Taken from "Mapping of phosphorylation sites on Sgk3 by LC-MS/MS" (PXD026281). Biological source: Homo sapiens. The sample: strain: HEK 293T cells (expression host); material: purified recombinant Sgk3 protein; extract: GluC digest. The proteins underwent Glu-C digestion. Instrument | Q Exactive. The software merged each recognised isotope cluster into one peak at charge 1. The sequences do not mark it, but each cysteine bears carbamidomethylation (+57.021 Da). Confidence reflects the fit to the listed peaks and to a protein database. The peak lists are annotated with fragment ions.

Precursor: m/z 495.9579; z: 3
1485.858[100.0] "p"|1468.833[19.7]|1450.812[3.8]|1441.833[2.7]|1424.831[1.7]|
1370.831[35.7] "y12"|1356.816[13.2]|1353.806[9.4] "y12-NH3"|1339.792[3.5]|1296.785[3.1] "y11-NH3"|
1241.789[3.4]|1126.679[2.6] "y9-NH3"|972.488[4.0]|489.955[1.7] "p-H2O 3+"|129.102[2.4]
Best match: DGGIIRRTKRKGE
ID confidence: low, 60%